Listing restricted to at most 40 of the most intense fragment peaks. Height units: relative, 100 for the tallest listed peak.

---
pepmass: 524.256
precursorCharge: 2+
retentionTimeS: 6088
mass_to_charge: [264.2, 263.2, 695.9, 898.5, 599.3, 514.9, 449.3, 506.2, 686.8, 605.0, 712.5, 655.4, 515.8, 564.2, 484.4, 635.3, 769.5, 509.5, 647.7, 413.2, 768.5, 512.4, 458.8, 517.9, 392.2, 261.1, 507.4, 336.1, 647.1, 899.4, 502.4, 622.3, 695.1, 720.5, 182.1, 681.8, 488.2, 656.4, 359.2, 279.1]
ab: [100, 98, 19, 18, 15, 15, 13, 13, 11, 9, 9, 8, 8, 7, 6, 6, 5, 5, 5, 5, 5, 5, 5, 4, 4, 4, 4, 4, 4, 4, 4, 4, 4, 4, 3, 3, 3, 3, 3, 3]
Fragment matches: y2 279.1, y3 336.1, y4 449.3, y5 564.2, y6 635.3, b4 413.2, b5 484.4, b6 599.3, b7 712.5, b8 769.5, b9 898.5, y2-H2O 261.1, b9 iso1 899.4
Ranked matches:
- IEGIADLGEM	firm, 99%
Modified residues: none; Molecular formula: C44H74N10O17S; Explained intensity: 22%; Cleavages seen: 6 of 9; Neutral mass: 1046.497 Da

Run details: The sample was prepared from Homo sapiens. Experimental condition: method: Orbitrap Fusion Lumos, chymotrypsin digest, CID. Protease: chymotrypsin. Precursor fragmentation: CID. Low-resolution MS/MS; allow 0.5 m/z on fragment masses.